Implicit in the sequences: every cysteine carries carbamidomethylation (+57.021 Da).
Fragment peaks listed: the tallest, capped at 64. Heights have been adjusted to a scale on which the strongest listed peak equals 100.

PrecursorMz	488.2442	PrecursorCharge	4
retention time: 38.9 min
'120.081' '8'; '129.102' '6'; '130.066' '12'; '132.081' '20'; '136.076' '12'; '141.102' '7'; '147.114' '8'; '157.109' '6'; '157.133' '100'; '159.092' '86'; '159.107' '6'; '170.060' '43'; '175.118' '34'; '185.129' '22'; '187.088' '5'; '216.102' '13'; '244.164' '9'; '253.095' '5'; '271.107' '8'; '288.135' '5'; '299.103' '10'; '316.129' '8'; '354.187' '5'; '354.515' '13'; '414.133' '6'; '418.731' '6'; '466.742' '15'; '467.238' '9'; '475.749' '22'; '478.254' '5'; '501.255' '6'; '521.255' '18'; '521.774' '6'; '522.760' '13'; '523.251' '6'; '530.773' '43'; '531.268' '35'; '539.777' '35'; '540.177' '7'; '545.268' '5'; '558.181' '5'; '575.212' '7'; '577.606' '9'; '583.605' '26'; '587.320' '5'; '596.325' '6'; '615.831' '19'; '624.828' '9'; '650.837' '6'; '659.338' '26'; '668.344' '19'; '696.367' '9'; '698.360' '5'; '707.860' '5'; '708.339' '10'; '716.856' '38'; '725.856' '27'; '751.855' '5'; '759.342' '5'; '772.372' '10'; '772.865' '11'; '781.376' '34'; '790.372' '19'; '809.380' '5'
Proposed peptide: ALWEDSGIQNAYDRRR, near certain
Calculated mass: 1948.9504 Da | Share of listed intensity explained: 65% | Bonds covered: 11 of 15 | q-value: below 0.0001 | From protein: Guanine nucleotide-binding protein subunit alpha-13 (Gna13, P27601) | Organism: Mus musculus | Observed mass: 1948.948 Da | Order not shown by the fragments: A1-L2, A11-D13
Identified fragments:
y1 +R 175.118
y3²⁺ +RR 244.164
y6²⁺ +AYD 418.731
y7²⁺ +N 475.749
y8²⁺ +Q 539.777
y9²⁺ +I 596.325
y10²⁺ +G 624.828
y11²⁺ +S 668.344
y12²⁺ +D 725.856
y13²⁺ +E 790.372
b2 +AL 185.129
b7 759.342
y1-H2O 157.109
y7-H2O²⁺ 466.742
y7-NH3²⁺ 467.238
y8-H2O²⁺ 530.773
y8-NH3²⁺ 531.268
y9-H2O²⁺ 587.320
y10-H2O²⁺ 615.831
y11-H2O²⁺ 659.338
y12-H2O²⁺ 716.856
y13-H2O²⁺ 781.376
a2 157.133
internal WE-CO 288.135
internal WE 316.129
immonium Y 136.076
immonium W 159.092

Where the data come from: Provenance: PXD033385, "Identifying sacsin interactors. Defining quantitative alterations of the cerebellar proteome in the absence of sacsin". The study's record names Homo sapiens and Mus musculus. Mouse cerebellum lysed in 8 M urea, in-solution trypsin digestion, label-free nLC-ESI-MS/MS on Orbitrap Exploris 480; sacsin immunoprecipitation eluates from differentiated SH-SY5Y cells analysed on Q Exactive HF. Recorded for this sample: strain: C57BL/6; material: cerebellum; genotype: Sacs knockout; extract: whole tissue lysate (8 M urea); method: Orbitrap Exploris 480. The enzyme used for digestion was trypsin. For these spectra the fragmentation method was HCD.